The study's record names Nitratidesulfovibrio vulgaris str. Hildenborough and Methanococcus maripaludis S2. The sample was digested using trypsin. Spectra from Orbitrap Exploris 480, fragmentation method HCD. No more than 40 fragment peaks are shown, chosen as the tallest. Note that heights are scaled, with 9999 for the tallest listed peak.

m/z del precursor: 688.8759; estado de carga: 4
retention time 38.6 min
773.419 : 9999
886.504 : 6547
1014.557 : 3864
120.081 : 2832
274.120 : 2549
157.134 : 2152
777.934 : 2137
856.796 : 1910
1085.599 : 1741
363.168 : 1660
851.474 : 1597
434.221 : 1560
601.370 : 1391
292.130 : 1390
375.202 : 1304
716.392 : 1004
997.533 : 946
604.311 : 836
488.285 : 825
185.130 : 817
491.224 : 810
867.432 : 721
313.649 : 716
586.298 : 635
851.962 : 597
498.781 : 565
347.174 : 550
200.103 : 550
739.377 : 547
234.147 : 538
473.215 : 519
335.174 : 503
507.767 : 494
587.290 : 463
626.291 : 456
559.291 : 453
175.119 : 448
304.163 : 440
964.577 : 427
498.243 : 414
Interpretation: ALPQREDIQFPINEHLIVELYSK, 0.60
Interpreted peaks: 120.081 immonium F | 157.134 a(2) | 777.934 y(13)^2 | 856.796 y(21)^3 | 851.474 y(14)^2 | 185.130 b(2) | 739.377 int(PQREDI) | 234.147 y(2) | 626.291 int(PQRED) | 964.577 y(8)
Likely also present: GSFAQLGDLLAER, charge 2, m/z 688.87; its peaks: 175.119 y(1) | 292.130 b(3) | 304.163 y(2) | 363.168 b(4) | 375.202 y(3) | 488.285 y(4) | 601.370 y(5) | 604.311 b(6) | 773.419 y(7) | 886.504 y(8) | 1085.599 y(10)